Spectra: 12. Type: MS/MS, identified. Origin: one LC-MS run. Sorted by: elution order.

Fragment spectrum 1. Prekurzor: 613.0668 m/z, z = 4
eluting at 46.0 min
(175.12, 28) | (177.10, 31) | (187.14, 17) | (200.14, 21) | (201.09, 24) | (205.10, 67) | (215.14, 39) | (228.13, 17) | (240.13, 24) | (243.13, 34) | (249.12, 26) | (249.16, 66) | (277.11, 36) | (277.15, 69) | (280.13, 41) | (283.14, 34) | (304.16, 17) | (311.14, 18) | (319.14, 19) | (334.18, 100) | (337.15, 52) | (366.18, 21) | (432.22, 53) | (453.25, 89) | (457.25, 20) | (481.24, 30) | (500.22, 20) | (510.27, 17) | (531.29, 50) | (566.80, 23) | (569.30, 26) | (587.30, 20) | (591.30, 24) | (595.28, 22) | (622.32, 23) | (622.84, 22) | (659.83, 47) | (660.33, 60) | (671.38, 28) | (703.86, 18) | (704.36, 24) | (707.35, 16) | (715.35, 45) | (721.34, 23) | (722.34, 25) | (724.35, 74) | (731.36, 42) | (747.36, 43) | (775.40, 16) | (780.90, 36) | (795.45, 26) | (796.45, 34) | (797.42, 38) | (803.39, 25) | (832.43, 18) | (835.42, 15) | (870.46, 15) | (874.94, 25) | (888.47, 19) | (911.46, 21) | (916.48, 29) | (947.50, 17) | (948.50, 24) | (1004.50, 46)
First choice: EKTDLLSTLEGEKGSLSEVQER via the M+1 peak
Match probability: 99%
Protein's organism: Psylliodes chrysocephalus | Measured neutral mass: 2448.238 Da (M+1 peak)
Peak identities:
  175.12 y1
  304.16 y2
  432.22 y3
  531.29 y4
  660.33 y5
  747.36 y6
  1004.50 y9
  566.80 y10²⁺
  659.83 y12²⁺
  724.35 y13²⁺
  780.90 y14²⁺
  874.94 y16²⁺
  587.30 b5
  888.47 b8
  715.35 y13-H2O²⁺
  240.13 b2-H2O
  569.30 b5-H2O
  870.46 b8-H2O

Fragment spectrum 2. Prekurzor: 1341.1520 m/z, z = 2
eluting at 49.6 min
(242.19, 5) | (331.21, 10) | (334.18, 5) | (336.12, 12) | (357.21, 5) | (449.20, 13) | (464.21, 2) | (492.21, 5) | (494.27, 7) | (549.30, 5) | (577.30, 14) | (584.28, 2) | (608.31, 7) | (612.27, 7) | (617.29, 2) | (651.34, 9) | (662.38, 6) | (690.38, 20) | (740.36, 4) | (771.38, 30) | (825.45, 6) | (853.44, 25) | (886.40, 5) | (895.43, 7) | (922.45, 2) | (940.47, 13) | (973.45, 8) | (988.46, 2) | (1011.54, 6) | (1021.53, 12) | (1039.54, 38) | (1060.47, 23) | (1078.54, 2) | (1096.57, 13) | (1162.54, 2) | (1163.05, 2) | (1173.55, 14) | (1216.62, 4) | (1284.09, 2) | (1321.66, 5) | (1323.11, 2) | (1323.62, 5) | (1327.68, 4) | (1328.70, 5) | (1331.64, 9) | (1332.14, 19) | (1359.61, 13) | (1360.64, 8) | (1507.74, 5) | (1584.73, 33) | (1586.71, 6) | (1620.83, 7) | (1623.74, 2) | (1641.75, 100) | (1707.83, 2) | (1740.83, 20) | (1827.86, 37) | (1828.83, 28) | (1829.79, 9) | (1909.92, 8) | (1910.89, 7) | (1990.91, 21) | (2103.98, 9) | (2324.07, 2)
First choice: LKDGYLYSVGPQGEISSDYNYGVR via the M+1 peak
Match probability: 99%
Protein's organism: Psylliodes chrysocephalus | Measured neutral mass: 2680.289 Da (M+1 peak)
Peak identities:
  331.21 y3
  494.27 y4
  608.31 y5
  771.38 y6
  886.40 y7
  973.45 y8
  1060.47 y9
  1173.55 y10
  1359.61 y12
  1584.73 y14
  1641.75 y15
  1740.83 y16
  1827.86 y17
  1990.91 y18
  2103.98 y19
  2324.07 y21
  1162.54 y21²⁺
  1284.09 y23²⁺
  242.19 b2
  357.21 b3
  577.30 b5
  690.38 b6
  853.44 b7
  940.47 b8
  1039.54 b9
  1096.57 b10
  1321.66 b12
  1507.74 b14
  1620.83 b15
  1707.83 b16
  1909.92 b18
  1623.74 y15-H2O
  922.45 b8-H2O
  1021.53 b9-H2O
  1078.54 b10-H2O
  549.30 a5
  662.38 a6
  825.45 a7
  1331.64 precursor-H2O²⁺
  1332.14 precursor-NH3²⁺
  334.18 int(GYL)
  336.12 int(DGY)
  449.20 int(DGYL)
  464.21 int(KDGY)

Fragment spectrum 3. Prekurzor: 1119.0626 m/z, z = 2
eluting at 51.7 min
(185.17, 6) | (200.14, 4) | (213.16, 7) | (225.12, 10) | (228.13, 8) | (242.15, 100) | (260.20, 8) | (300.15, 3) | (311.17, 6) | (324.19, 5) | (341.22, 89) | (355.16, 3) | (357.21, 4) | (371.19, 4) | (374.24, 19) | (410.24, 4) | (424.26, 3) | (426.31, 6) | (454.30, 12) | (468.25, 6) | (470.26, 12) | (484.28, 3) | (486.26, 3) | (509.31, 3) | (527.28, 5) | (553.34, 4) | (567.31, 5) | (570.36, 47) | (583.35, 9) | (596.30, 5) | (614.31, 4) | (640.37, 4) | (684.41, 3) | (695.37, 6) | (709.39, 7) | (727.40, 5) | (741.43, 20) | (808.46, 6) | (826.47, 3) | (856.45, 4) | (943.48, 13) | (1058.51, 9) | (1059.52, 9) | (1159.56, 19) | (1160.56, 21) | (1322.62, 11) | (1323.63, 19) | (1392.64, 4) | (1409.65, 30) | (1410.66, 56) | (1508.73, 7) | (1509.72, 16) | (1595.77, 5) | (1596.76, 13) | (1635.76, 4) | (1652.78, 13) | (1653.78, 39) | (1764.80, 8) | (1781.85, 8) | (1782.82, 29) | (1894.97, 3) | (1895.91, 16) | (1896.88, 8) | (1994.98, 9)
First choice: IQVIEGSVSYTDSDGNPVNLK via the M+2 peak
Match probability: 99%
Protein's organism: Psylliodes chrysocephalus | Measured neutral mass: 2236.111 Da (M+2 peak)
Peak identities:
  260.20 y2
  374.24 y3
  570.36 y5
  684.41 y6
  741.43 y7
  856.45 y8
  943.48 y9
  1058.51 y10
  1159.56 y11
  1322.62 y12
  1409.65 y13
  1508.73 y14
  1595.77 y15
  1652.78 y16
  242.15 b2
  341.22 b3
  454.30 b4
  583.35 b5
  640.37 b6
  727.40 b7
  826.47 b8
  357.21 y3-NH3
  553.34 y5-NH3
  1392.64 y13-NH3
  1635.76 y16-NH3
  1764.80 y17-NH3
  225.12 b2-NH3
  324.19 b3-NH3
  709.39 b7-H2O
  808.46 b8-H2O
  426.31 a4
  185.17 int(VI-CO)
  200.14 int(QV-CO)
  213.16 int(VI)
  228.13 int(QV)
  300.15 int(IEG)
  311.17 int(NPV)
  470.26 int(QVIE)
  1059.52 y10 M+1
  1160.56 y11 M+1
  1323.63 y12 M+1
  1410.66 y13 M+1
  1509.72 y14 M+1
  1596.76 y15 M+1
  1653.78 y16 M+1

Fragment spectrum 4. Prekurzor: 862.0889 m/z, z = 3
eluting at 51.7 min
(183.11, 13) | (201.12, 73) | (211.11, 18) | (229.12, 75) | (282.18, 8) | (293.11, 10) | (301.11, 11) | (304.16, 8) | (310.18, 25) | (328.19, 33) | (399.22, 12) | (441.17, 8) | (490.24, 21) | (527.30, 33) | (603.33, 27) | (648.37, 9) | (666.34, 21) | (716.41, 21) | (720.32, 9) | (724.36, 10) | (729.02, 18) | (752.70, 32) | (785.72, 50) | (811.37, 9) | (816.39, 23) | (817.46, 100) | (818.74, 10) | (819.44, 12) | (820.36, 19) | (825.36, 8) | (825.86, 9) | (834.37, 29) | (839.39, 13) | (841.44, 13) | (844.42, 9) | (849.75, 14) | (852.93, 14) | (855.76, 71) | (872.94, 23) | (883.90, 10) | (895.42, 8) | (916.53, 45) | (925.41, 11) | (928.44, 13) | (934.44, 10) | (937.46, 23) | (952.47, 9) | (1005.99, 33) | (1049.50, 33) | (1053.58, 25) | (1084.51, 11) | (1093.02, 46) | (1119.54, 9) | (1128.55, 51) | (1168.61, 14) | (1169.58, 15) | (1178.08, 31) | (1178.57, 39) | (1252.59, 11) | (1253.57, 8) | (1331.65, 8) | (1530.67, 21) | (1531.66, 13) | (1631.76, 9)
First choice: EVVASSHELGQDYDHVTLLWER via the M+1 peak
Match probability: 99%
Protein's organism: Psylliodes chrysocephalus | Measured neutral mass: 2583.245 Da (M+1 peak)
Peak identities:
  304.16 y2
  490.24 y3
  603.33 y4
  716.41 y5
  817.46 y6
  916.53 y7
  1053.58 y8
  527.30 y8²⁺
  1168.61 y9
  666.34 y10²⁺
  1631.76 y13
  816.39 y13²⁺
  872.94 y14²⁺
  937.46 y15²⁺
  1005.99 y16²⁺
  1049.50 y17²⁺
  1093.02 y18²⁺
  1128.55 y19²⁺
  752.70 y19³⁺
  1178.08 y20²⁺
  785.72 y20³⁺
  818.74 y21³⁺
  229.12 b2
  328.19 b3
  399.22 b4
  839.39 b8
  952.47 b9
  1252.59 b12
  1530.67 b14
  834.37 b15²⁺
  883.90 b16²⁺
  934.44 b17²⁺
  928.44 y15-H2O²⁺
  1084.51 y18-NH3²⁺
  211.11 b2-H2O
  310.18 b3-H2O
  1119.54 b11-H2O
  825.36 b15-H2O²⁺
  825.86 b15-NH3²⁺
  925.41 b17-H2O²⁺
  201.12 a2
  855.76 precursor-H2O³⁺
  301.11 int(GQD)
  441.17 int(SSHE)

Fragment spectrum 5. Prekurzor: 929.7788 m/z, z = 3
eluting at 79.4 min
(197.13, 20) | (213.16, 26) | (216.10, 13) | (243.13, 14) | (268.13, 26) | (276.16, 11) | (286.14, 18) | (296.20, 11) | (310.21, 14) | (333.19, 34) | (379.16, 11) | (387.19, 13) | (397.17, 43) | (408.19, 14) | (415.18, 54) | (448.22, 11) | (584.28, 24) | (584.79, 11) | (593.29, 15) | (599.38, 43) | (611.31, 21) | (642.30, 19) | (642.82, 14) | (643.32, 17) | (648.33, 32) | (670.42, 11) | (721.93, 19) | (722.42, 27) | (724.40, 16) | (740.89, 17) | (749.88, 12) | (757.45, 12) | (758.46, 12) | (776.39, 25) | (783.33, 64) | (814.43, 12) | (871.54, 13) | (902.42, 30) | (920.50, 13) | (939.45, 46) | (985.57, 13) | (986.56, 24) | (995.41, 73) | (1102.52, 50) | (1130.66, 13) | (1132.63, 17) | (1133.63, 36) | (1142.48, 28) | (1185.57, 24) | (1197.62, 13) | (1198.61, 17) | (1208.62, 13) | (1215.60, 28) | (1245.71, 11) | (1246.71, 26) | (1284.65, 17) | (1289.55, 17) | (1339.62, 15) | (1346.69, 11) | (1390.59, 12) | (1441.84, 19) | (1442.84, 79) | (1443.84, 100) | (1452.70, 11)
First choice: VIMTEAYSSIENTMLYYQSLDGTR via the M+2 peak
Match probability: 85%
Protein's organism: Psylliodes chrysocephalus | Measured neutral mass: 2786.315 Da (M+2 peak)
Peak identities:
  333.19 y3
  448.22 y4
  648.33 y6
  776.39 y7
  939.45 y8
  1102.52 y9
  1215.60 y10
  213.16 b2
  216.10 y4-NH3²⁺

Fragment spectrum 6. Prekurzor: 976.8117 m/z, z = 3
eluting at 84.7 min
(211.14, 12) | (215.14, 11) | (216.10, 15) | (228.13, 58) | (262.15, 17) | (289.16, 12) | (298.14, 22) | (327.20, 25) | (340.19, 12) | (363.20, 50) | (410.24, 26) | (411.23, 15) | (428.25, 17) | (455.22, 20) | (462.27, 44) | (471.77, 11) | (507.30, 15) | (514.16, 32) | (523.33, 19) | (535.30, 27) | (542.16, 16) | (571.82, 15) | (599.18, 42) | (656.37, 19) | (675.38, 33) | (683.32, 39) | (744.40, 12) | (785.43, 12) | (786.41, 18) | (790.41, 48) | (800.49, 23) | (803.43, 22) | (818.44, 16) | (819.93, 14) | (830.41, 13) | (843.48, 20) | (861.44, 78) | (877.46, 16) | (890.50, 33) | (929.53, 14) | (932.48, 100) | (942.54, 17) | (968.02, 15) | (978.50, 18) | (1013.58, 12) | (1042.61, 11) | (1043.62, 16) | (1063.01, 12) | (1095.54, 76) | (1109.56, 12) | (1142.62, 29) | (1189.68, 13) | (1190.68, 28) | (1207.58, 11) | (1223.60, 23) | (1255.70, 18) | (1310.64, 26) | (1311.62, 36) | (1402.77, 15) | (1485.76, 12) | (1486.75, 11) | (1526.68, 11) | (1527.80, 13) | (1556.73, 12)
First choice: LNVTIDFPLEDLDMSQYAADNVVTSR via the M+2 peak
Match probability: 99%
Protein's organism: Psylliodes chrysocephalus | Measured neutral mass: 2927.413 Da (M+2 peak)
Peak identities:
  262.15 y2
  363.20 y3
  462.27 y4
  675.38 y6
  790.41 y7
  861.44 y8
  932.48 y9
  1095.54 y10
  1223.60 y11
  1310.64 y12
  228.13 b2
  327.20 b3
  428.25 b4
  656.37 b6
  803.43 b7
  1013.58 b9
  1142.62 b10
  1485.76 b13
  410.24 b4-H2O
  411.23 b4-NH3
  523.33 b5-H2O
  785.43 b7-H2O
  786.41 b7-NH3
  211.14 int(PL)
  215.14 int(TI)
  216.10 int(SQ)
  340.19 int(PLE)
  455.22 int(PLED)
  683.32 int(PLEDLD)

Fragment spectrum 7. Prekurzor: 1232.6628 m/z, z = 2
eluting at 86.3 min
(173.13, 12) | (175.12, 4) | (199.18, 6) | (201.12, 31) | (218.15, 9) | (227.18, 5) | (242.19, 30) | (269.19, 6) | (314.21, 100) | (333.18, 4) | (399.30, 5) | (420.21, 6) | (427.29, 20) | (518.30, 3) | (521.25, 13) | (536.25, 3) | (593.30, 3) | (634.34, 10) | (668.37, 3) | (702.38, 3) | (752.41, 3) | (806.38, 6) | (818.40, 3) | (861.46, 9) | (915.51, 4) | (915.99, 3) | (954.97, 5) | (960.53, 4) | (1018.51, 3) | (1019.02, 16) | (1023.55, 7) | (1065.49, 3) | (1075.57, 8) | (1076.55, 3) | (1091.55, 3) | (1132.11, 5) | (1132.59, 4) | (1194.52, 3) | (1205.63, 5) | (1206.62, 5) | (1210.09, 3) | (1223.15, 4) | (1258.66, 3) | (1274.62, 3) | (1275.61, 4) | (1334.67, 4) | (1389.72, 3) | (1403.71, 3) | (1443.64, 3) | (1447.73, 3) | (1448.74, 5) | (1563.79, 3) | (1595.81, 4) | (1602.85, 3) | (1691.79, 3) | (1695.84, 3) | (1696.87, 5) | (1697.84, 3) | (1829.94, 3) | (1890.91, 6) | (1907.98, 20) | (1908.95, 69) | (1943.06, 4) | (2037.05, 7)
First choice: SIIIKPDTFLEN[Deamidated]MVNIITSDAK via the M+1 peak
Match probability: 90%
Protein's organism: Psylliodes chrysocephalus | Measured neutral mass: 2463.311 Da (M+1 peak)
Peak identities:
  218.15 y2
  333.18 y3
  420.21 y4
  521.25 y5
  634.34 y6
  861.46 y8
  960.53 y9
  1206.62 y11
  1448.74 y13
  1595.81 y14
  1696.87 y15
  1908.95 y17
  954.97 y17²⁺
  2037.05 y18
  1019.02 y18²⁺
  1075.57 y19²⁺
  1132.11 y20²⁺
  201.12 b2
  314.21 b3
  427.29 b4
  752.41 b13²⁺
  1602.85 b14
  1829.94 b16
  915.51 b16²⁺
  1943.06 b17
  1890.91 y17-H2O
  173.13 a2
  399.30 a4
  1223.15 precursor-H2O²⁺
  199.18 int(II-CO)
  227.18 int(II)
  242.19 int(IK)

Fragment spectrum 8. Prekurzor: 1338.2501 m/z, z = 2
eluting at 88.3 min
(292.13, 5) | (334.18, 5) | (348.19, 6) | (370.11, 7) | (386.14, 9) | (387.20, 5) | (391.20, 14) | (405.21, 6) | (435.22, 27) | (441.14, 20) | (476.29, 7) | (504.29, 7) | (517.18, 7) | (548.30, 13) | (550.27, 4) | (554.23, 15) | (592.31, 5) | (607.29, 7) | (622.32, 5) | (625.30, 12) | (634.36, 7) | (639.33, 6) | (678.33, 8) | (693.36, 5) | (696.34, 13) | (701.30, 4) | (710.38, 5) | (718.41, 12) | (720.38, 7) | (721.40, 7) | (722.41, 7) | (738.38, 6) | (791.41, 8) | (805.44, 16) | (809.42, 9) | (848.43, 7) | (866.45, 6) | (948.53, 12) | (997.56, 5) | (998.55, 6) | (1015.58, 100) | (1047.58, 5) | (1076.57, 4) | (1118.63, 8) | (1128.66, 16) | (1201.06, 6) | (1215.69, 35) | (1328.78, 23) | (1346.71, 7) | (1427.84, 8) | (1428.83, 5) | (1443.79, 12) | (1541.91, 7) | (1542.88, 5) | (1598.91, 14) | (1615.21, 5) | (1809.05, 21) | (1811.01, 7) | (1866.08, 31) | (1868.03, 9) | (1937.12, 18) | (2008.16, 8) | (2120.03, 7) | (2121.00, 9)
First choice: IGSFVYAAGPLGNVISLPLSGLISNSK via the M+1 peak
Match probability: 99%
Protein's organism: Psylliodes chrysocephalus | Measured neutral mass: 2674.486 Da (M+1 peak)
Peak identities:
  348.19 y3
  435.22 y4
  548.30 y5
  718.41 y7
  805.44 y8
  1015.58 y10
  1128.66 y11
  1215.69 y12
  1328.78 y13
  1427.84 y14
  1541.91 y15
  1598.91 y16
  1809.05 y18
  1866.08 y19
  1937.12 y20
  2008.16 y21
  405.21 b4
  504.29 b5
  738.38 b7
  809.42 b8
  866.45 b9
  1076.57 b11
  1346.71 b14
  997.56 y10-H2O
  998.55 y10-NH3
  387.20 b4-H2O
  720.38 b7-H2O
  791.41 b8-H2O
  848.43 b9-H2O
  292.13 int(GSF)
  334.18 int(SFV)
  391.20 int(GSFV)

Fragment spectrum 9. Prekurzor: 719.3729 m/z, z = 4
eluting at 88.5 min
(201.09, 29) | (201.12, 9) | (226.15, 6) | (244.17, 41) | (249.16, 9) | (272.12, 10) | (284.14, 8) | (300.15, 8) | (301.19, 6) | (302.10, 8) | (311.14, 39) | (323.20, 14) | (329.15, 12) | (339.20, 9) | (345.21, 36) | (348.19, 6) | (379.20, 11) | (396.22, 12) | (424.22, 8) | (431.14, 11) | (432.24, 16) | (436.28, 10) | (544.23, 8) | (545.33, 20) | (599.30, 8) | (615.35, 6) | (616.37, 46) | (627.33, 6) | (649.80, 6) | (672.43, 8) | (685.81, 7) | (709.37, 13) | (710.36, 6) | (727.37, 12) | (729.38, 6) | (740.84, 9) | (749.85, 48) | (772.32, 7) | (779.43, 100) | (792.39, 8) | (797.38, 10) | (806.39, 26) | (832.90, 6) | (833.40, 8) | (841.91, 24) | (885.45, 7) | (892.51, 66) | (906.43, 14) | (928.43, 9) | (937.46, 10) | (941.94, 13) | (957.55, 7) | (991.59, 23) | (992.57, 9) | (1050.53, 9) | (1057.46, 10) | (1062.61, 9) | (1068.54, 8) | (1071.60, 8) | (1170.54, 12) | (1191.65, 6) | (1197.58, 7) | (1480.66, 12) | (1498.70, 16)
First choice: EAQIERPMLEADDIAEAVLYALSTPK via the M+1 peak
Match probability: 99%
Protein's organism: Psylliodes chrysocephalus | Measured neutral mass: 2873.462 Da (M+1 peak)
Peak identities:
  244.17 y2
  345.21 y3
  432.24 y4
  545.33 y5
  616.37 y6
  779.43 y7
  892.51 y8
  991.59 y9
  1062.61 y10
  1191.65 y11
  201.09 b2
  329.15 b3
  727.37 b6
  1068.54 b9
  1197.58 b10
  599.30 b10²⁺
  1498.70 b13
  749.85 b13²⁺
  806.39 b14²⁺
  841.91 b15²⁺
  906.43 b16²⁺
  941.94 b17²⁺
  226.15 y2-H2O
  311.14 b3-H2O
  424.22 b4-H2O
  709.37 b6-H2O
  937.46 b8-H2O
  1050.53 b9-H2O
  1480.66 b13-H2O
  740.84 b13-H2O²⁺
  797.38 b14-H2O²⁺
  832.90 b15-H2O²⁺
  833.40 b15-NH3²⁺
  201.12 int(LS)
  272.12 int(AEA)
  300.15 int(DIA)
  302.10 int(ADD)
  348.19 int(LYA)
  431.14 int(EADD)

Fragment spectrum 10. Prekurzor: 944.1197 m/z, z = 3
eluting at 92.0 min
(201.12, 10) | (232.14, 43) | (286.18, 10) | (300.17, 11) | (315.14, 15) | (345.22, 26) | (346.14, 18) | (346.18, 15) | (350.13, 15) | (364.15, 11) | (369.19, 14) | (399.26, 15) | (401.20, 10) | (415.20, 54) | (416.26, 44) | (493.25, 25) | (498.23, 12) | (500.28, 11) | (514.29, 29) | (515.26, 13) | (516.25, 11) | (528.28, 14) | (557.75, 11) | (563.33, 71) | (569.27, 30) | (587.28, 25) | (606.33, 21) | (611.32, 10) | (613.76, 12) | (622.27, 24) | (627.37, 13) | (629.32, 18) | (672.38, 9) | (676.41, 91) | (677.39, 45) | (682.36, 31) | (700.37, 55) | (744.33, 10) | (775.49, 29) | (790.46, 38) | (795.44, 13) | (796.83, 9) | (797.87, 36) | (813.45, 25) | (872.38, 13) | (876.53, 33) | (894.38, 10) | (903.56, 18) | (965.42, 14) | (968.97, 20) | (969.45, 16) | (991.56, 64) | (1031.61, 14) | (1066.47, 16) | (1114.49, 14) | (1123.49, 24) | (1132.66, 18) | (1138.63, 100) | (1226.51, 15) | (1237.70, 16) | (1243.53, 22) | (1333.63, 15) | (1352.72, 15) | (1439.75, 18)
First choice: VTWQNDQNQEFSDVFDTVLFAIGR via the M+1 peak
Match probability: 99%
Protein's organism: Psylliodes chrysocephalus | Measured neutral mass: 2829.337 Da (M+1 peak)
Peak identities:
  232.14 y2
  345.22 y3
  416.26 y4
  563.33 y5
  676.41 y6
  775.49 y7
  876.53 y8
  991.56 y9
  1138.63 y10
  1237.70 y11
  1352.72 y12
  1439.75 y13
  201.12 b2
  515.26 b4
  744.33 b6
  872.38 b7
  1114.49 b9
  1243.53 b10
  369.19 b3-H2O
  498.23 b4-NH3
  1226.51 b10-NH3
  315.14 int(WQ)
  346.14 int(EFS-H2O)
  350.13 int(FSD)
  364.15 int(EFS)

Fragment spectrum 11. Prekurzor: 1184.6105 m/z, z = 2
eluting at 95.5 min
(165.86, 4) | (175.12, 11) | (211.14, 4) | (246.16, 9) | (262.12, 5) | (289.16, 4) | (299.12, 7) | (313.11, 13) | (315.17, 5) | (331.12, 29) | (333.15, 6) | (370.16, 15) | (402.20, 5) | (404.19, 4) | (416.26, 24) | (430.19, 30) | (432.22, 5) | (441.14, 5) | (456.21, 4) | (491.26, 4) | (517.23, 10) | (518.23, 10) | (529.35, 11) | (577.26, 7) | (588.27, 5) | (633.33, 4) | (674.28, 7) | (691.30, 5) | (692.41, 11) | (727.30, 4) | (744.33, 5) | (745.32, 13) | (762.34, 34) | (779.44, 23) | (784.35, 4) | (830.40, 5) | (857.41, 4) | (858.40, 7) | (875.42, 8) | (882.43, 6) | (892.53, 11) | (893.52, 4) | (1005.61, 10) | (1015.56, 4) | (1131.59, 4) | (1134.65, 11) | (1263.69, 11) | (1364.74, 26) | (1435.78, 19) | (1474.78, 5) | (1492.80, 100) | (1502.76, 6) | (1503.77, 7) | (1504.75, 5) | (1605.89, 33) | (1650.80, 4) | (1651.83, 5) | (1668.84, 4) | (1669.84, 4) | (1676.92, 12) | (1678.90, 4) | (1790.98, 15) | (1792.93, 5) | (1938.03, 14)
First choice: DSQVFNAIGATEELLSYIGLAR via the M+1 peak
Match probability: 99%
Protein's organism: Psylliodes chrysocephalus | Measured neutral mass: 2367.206 Da (M+1 peak)
Peak identities:
  175.12 y1
  246.16 y2
  416.26 y4
  529.35 y5
  692.41 y6
  779.44 y7
  892.53 y8
  1005.61 y9
  1134.65 y10
  1263.69 y11
  1364.74 y12
  1435.78 y13
  1492.80 y14
  1605.89 y15
  1676.92 y16
  1790.98 y17
  1938.03 y18
  331.12 b3
  430.19 b4
  577.26 b5
  691.30 b6
  762.34 b7
  875.42 b8
  1474.78 y14-H2O
  313.11 b3-H2O
  674.28 b6-NH3
  744.33 b7-H2O
  745.32 b7-NH3
  857.41 b8-H2O
  858.40 b8-NH3
  402.20 a4
  262.12 int(FN)
  315.17 int(SQV)
  333.15 int(FNA)

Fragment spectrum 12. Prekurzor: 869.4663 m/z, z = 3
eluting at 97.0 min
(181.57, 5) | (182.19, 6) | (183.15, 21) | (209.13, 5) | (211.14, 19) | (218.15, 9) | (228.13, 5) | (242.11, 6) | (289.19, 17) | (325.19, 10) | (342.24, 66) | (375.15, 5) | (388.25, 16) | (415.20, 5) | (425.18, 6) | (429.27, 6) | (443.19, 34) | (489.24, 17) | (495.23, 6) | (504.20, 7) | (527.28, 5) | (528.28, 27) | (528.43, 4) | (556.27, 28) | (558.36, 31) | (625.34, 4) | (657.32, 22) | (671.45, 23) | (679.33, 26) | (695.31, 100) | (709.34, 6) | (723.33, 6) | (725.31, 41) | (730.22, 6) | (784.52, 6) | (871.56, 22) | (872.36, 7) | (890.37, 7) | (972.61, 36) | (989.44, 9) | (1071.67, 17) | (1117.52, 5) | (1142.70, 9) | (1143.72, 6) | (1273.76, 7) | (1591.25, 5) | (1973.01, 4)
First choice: STADEADSLVQLTMAVTSLIGLVAAK via the M+2 peak
Match probability: 98%
Protein's organism: Psylliodes chrysocephalus | Measured neutral mass: 2605.377 Da (M+2 peak)
Peak identities:
  218.15 y2
  289.19 y3
  388.25 y4
  558.36 y6
  671.45 y7
  784.52 y8
  871.56 y9
  972.61 y10
  1071.67 y11
  1142.70 y12
  1273.76 y13
  375.15 b4
  504.20 b5
  890.37 b9
  989.44 b10
  1117.52 b11
  242.11 b3-H2O
  872.36 b9-H2O

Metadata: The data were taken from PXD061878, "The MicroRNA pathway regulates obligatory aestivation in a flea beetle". The sample derives from Psylliodes chrysocephalus. Enzyme used for proteolysis: trypsin. Acquisition details: instrument Q Exactive, fragmentation HCD.